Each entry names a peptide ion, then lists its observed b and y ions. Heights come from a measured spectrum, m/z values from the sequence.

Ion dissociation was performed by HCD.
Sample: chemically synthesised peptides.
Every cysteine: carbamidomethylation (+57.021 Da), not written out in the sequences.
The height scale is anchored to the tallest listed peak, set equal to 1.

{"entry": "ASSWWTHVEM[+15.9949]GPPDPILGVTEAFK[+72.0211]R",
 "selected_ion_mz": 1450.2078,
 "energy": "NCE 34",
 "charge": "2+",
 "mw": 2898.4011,
 "ions": {"175.119": [0.20, "y(1)"],"593.341": [0.20, "y(4)"],"722.383": [0.09, "y(5)"],"823.431": [0.10, "y(6)"],"922.499": [0.07, "y(7)"],"979.521": [0.19, "y(8)"],"1092.605": [0.10, "y(9)"],"1302.742": [1.00, "y(11)"],"1611.874": [0.09, "y(14)"],"1668.896": [0.14, "y(15)"]}}

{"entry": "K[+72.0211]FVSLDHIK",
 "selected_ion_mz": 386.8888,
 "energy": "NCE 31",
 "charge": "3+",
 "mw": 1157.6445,
 "ions": {"147.113": [1.00, "y(1)"],"256.645": [0.03, "y(4) 2+"],"260.197": [0.27, "y(2)"],"313.187": [0.03, "y(5) 2+"],"348.192": [0.24, "b(2)"],"397.256": [0.12, "y(3)"],"447.260": [0.14, "b(3)"],"450.235": [0.03, "b(7) 2+"],"479.771": [0.04, "y(8) 2+"],"512.283": [0.18, "y(4)"],"534.292": [0.08, "b(4)"],"625.367": [0.08, "y(5)"],"712.399": [0.34, "y(6)"],"899.462": [0.01, "b(7)"]}}

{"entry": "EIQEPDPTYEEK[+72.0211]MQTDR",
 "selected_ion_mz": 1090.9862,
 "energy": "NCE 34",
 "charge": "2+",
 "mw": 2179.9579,
 "ions": {"175.119": [0.20, "y(1)"],"371.193": [0.24, "b(3)"],"391.194": [0.14, "y(3)"],"519.252": [0.10, "y(4)"],"650.293": [0.23, "y(5)"],"735.332": [0.26, "y(11) 2+"],"850.409": [0.26, "y(6)"],"979.451": [0.24, "y(7)"],"1073.479": [0.11, "b(9)"],"1108.494": [0.33, "y(8)"],"1271.557": [0.39, "y(9)"],"1372.605": [0.16, "y(10)"],"1469.658": [1.00, "y(11)"],"1584.685": [0.09, "y(12)"],"1681.737": [0.58, "y(13)"]}}

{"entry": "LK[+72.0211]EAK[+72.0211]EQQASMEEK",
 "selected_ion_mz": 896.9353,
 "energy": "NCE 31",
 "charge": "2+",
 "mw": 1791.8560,
 "ions": {"147.113": [0.14, "y(1)"],"276.155": [0.19, "y(2)"],"314.207": [1.00, "b(2)"],"405.198": [0.16, "y(3)"],"443.250": [0.50, "b(3)"],"514.287": [0.20, "b(4)"],"536.238": [0.14, "y(4)"],"540.237": [0.01, "y(9) 2+"],"550.285": [0.01, "b(8) 2+"],"585.804": [0.01, "b(9) 2+"],"623.271": [0.32, "y(5)"],"629.320": [0.02, "b(10) 2+"],"640.295": [0.09, "y(10) 2+"],"675.814": [0.01, "y(11) 2+"],"694.308": [0.21, "y(6)"],"714.403": [0.09, "b(5)"],"822.366": [0.17, "y(7)"],"823.883": [0.01, "b(13) 2+"],"840.393": [0.07, "y(13) 2+"],"843.446": [0.04, "b(6)"],"950.425": [0.20, "y(8)"],"971.504": [0.01, "b(7)"],"1079.467": [0.34, "y(9)"],"1099.563": [0.01, "b(8)"],"1170.600": [0.02, "b(9)"],"1257.632": [0.01, "b(10)"],"1279.583": [0.22, "y(10)"],"1350.621": [0.33, "y(11)"],"1479.663": [0.34, "y(12)"],"1517.715": [0.01, "b(12)"],"1679.779": [0.01, "y(13)"]}}

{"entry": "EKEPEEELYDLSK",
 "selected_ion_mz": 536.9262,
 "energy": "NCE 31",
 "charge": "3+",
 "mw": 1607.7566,
 "ions": {"147.113": [1.00, "y(1)"],"234.145": [0.47, "y(2)"],"258.145": [0.40, "b(2)"],"313.163": [0.17, "y(5) 2+"],"347.229": [0.49, "y(3)"],"369.705": [0.03, "y(6) 2+"],"436.188": [0.04, "b(7) 2+"],"462.256": [0.44, "y(4)"],"563.269": [0.03, "y(9) 2+"],"574.261": [0.09, "b(9) 2+"],"625.319": [0.76, "y(5)"],"676.317": [0.01, "y(11) 2+"],"738.403": [0.37, "y(6)"],"742.325": [0.05, "b(6)"],"867.446": [0.16, "y(7)"],"871.368": [0.16, "b(7)"],"996.488": [0.04, "y(8)"],"1125.531": [0.02, "y(9)"]}}

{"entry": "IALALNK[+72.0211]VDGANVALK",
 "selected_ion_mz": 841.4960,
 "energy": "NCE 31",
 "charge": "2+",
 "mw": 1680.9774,
 "ions": {"147.113": [0.39, "y(1)"],"185.128": [1.00, "b(2)"],"260.197": [0.32, "y(2)"],"298.213": [0.54, "b(3)"],"331.234": [0.23, "y(3)"],"369.250": [0.53, "b(4)"],"430.302": [0.05, "y(4)"],"482.334": [0.06, "b(5)"],"543.811": [0.04, "y(10) 2+"],"544.345": [0.03, "y(5)"],"569.827": [0.01, "b(11) 2+"],"600.833": [0.05, "y(11) 2+"],"615.382": [0.02, "y(6)"],"672.404": [0.33, "y(7)"],"768.443": [0.01, "b(15) 2+"],"787.431": [0.73, "y(8)"],"796.493": [0.07, "b(7)"],"886.499": [0.84, "y(9)"],"895.561": [0.09, "b(8)"],"1086.615": [0.18, "y(10)"],"1200.658": [0.44, "y(11)"],"1313.742": [0.35, "y(12)"],"1384.779": [0.12, "y(13)"]}}

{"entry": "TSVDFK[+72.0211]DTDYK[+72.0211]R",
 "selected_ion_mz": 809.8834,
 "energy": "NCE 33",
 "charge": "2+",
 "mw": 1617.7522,
 "ions": {"175.119": [1.00, "y(1)"],"189.087": [0.33, "b(2)"],"288.155": [0.10, "b(3)"],"375.235": [0.51, "y(2)"],"403.182": [0.18, "b(4)"],"538.298": [0.41, "y(3)"],"653.325": [0.15, "y(4)"],"715.844": [0.20, "y(10) 2+"],"754.373": [0.42, "y(5)"],"869.400": [0.85, "y(6)"],"1069.516": [0.73, "y(7)"],"1216.584": [0.53, "y(8)"],"1331.611": [0.63, "y(9)"],"1430.680": [0.14, "y(10)"]}}

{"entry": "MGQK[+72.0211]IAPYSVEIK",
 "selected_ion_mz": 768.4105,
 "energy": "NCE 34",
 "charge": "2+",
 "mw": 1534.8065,
 "ions": {"147.113": [0.43, "y(1)"],"189.069": [0.04, "b(2)"],"260.197": [0.16, "y(2)"],"317.128": [0.30, "b(3)"],"389.239": [0.11, "y(3)"],"488.308": [0.06, "y(4)"],"517.244": [0.41, "b(4)"],"575.340": [0.15, "y(5)"],"610.350": [0.05, "y(10) 2+"],"835.456": [0.88, "y(7)"],"906.493": [1.00, "y(8)"],"1019.577": [0.49, "y(9)"],"1219.693": [0.16, "y(10)"]}}

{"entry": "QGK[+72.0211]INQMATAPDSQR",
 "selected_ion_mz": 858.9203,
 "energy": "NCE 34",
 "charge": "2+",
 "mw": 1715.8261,
 "ions": {"175.119": [0.25, "y(1)"],"186.087": [0.07, "b(2)"],"386.203": [0.76, "b(3)"],"390.210": [0.73, "y(3)"],"499.287": [0.09, "b(4)"],"505.237": [0.08, "y(4)"],"602.289": [0.89, "y(5)"],"613.330": [0.05, "b(5)"],"673.326": [0.46, "y(6)"],"774.374": [0.55, "y(7)"],"845.411": [0.85, "y(8)"],"976.452": [0.63, "y(9)"],"1104.510": [0.28, "y(10)"],"1218.553": [1.00, "y(11)"],"1331.637": [0.40, "y(12)"],"1531.753": [0.06, "y(13)"]}}

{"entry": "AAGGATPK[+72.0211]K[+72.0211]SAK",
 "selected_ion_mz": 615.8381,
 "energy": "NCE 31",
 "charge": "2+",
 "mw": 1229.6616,
 "ions": {"143.081": [0.31, "b(2)"],"147.113": [0.11, "y(1)"],"200.103": [0.08, "b(3)"],"218.150": [0.03, "y(2)"],"257.124": [0.24, "b(4)"],"305.182": [0.13, "y(3)"],"328.162": [0.12, "b(5)"],"401.737": [0.21, "y(6) 2+"],"429.209": [0.08, "b(6)"],"452.261": [0.17, "y(7) 2+"],"505.298": [0.16, "y(4)"],"526.262": [0.01, "b(7)"],"544.801": [0.02, "y(10) 2+"],"705.414": [0.04, "y(5)"],"802.467": [1.00, "y(6)"],"903.515": [0.37, "y(7)"],"974.552": [0.10, "y(8)"],"1031.573": [0.06, "y(9)"],"1088.595": [0.22, "y(10)"],"1159.632": [0.01, "y(11)"]}}

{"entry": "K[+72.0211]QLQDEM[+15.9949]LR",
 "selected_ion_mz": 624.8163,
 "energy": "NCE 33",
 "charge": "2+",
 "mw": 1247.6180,
 "ions": {"175.119": [0.24, "y(1)"],"288.203": [0.09, "y(2)"],"329.182": [0.75, "b(2)"],"435.238": [0.08, "y(3)"],"442.266": [0.19, "b(3)"],"460.729": [0.01, "y(7) 2+"],"564.281": [0.17, "y(4)"],"570.325": [0.01, "b(4)"],"679.308": [0.31, "y(5)"],"685.352": [0.01, "b(5)"],"807.367": [0.42, "y(6)"],"920.451": [1.00, "y(7)"],"1048.509": [0.17, "y(8)"]}}

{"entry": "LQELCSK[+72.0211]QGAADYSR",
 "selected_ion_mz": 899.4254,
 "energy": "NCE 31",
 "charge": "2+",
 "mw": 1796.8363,
 "ions": {"175.119": [0.61, "y(1)"],"242.150": [1.00, "b(2)"],"262.151": [0.18, "y(2)"],"371.193": [0.51, "b(3)"],"425.214": [0.38, "y(3)"],"540.241": [0.09, "y(4)"],"611.278": [0.22, "y(5)"],"682.315": [0.04, "y(6)"],"739.337": [0.43, "y(7)"],"768.854": [0.46, "b(13) 2+"],"867.396": [0.23, "y(8)"],"1067.512": [0.20, "y(9)"],"1154.544": [0.23, "y(10)"],"1187.573": [0.03, "b(10)"],"1258.610": [0.20, "b(11)"],"1427.658": [0.03, "y(12)"]}}